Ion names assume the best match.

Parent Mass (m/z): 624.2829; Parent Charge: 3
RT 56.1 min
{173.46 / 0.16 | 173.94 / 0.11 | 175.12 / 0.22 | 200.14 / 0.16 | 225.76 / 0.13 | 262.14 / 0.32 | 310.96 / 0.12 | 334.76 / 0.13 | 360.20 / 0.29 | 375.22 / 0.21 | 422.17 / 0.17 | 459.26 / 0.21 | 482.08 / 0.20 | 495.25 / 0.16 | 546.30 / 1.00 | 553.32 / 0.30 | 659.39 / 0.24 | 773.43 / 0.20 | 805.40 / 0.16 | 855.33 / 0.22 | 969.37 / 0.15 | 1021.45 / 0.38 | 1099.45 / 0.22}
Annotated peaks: 175.12 y1 | 200.14 a2 | 360.20 y3 | 459.26 y4 | 546.30 y5 | 659.39 y6 | 773.43 y7 | 855.33 b7 | 969.37 b9
Plausible peptides:
1. LNHEC[Carboxymethyl]AEGGENLSVGQR (prob. 99%)
Calculated mass: 1869.8275 Da
Explained intensity: 49%
Cleavages seen: 8 of 16
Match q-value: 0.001
Measured neutral mass: 1869.827 Da

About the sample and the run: Species sampled: Mus musculus. The peptides result from digestion with trypsin. What were the spectra measured on? Orbitrap Fusion.